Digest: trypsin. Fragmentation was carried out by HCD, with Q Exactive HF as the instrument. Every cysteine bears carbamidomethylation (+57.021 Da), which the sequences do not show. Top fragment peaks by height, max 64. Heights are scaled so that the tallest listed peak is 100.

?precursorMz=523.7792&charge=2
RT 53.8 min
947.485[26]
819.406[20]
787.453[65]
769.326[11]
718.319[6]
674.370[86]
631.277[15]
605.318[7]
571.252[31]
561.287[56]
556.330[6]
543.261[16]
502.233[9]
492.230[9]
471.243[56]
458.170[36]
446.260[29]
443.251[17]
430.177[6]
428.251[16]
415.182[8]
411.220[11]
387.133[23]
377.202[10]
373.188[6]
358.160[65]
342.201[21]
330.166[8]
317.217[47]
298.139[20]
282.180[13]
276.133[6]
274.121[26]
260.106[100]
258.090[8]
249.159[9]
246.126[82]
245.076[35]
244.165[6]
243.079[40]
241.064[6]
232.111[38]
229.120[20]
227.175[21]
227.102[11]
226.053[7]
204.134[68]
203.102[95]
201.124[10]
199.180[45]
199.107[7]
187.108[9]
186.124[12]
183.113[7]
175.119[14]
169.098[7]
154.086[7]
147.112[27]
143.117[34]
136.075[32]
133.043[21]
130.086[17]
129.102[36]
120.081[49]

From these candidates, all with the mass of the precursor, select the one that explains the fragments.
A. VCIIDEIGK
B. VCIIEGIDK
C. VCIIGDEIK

A
Matched b and y ions: 10 for A, 7 for B and 7 for C.

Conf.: 99%
Assignments:
129.102 → y1-18
130.086 → y1-17
133.043 → imm C(cam)
147.112 → y1
186.124 → y2-18
187.108 → y2-17
204.134 → y2
232.111 → a2
260.106 → b2
317.217 → y3
342.201 → internal-IID
358.160 → internal-IDE
373.188 → b3
415.182 → internal-DEIG
428.251 → y4-18
446.260 → y4
471.243 → internal-IIDE
502.233 → internal-CIID
561.287 → y5
674.370 → y6
787.453 → y7
947.485 → y8